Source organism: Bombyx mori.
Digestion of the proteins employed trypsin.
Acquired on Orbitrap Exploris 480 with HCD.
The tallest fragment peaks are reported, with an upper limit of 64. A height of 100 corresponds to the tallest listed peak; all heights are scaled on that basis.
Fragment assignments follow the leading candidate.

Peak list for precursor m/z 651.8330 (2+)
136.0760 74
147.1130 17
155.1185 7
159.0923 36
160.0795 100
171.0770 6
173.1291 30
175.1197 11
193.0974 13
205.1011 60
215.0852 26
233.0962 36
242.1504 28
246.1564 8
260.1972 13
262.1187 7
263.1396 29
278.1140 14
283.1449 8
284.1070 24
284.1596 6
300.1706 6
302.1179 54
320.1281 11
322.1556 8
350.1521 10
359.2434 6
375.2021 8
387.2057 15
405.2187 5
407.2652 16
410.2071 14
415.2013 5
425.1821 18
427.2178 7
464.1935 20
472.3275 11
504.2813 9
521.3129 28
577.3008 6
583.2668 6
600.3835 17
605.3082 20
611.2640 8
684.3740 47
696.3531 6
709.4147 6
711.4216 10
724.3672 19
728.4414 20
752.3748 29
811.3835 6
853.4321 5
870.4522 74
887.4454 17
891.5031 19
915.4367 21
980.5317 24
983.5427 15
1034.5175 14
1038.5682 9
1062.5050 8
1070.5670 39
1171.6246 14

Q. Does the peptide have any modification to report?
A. No, nothing to report.

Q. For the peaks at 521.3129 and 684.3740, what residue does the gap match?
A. A difference of 163.0611 is observed; it matches tyrosine (Y), residue mass 163.0633.

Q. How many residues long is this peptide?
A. It contains 10 residues.

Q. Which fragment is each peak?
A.
147.1130: y1
260.1972: y2
407.2652: y3
521.3129: y4
684.3740: y5
870.4522: y6
983.5427: y7
1070.5670: y8
1171.6246: y9
233.0962: b2
320.1281: b3
504.2813: y4-NH3
853.4321: y6-NH3
427.2178: y6-NH3++
577.3008: y9-H2O++
215.0852: b2-H2O
302.1179: b3-H2O
415.2013: b4-H2O
205.1011: a2
262.1187: int. NF
278.1140: int. YN
300.1706: int. IW
322.1556: int. WY-CO
350.1521: int. WY
375.2021: int. NFL
387.2057: int. SIW
425.1821: int. YNF
464.1935: int. WYN
611.2640: int. WYNF
136.0760: Y immonium
159.0923: W immonium

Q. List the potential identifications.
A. MTSIWYNFLK (0.99)
Likely also present: RGEVYFYFYQQLLAR [z=3] - y1 175.1197, y2 246.1564, y3 359.2434, y4 472.3275, y5 600.3835, b5 605.3082, y6 728.4414, b6 752.3748, y7 891.5031, b7 915.4367, y8 1038.5682, b8 1062.5050